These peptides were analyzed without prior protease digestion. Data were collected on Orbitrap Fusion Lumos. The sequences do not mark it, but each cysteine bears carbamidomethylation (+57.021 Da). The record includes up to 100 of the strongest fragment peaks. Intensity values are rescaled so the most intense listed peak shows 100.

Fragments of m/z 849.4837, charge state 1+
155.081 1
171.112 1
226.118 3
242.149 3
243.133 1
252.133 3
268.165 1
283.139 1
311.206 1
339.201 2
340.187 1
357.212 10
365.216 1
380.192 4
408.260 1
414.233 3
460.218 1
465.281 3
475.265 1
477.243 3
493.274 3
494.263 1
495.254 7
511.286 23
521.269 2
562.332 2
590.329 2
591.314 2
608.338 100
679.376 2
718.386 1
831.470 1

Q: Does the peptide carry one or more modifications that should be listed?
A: None to report.

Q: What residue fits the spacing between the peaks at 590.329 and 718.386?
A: Spacing 128.057 -> glutamine (Q), residue mass 128.059.

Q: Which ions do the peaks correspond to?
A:
- y3, 357.212
- y4, 414.233
- y5, 511.286
- y6, 608.338
- y7, 679.376
- b2, 171.112
- b3, 242.149
- b4, 339.201
- b6, 493.274
- b7, 590.329
- b8, 718.386
- y5-17, 494.263
- y6-17, 591.314
- b6-18, 475.265
- a4, 311.206
- a6, 465.281
- a7, 562.332
- p-18, 831.470
- int. PG, 155.081
- int. PQ, 226.118
- int. PPG, 252.133
- int. GPQ, 283.139
- int. PGPQ, 380.192
- int. PPGPQ, 477.243

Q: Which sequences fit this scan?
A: LGAPPGPQL
Match confidence: 99%
Could also be: none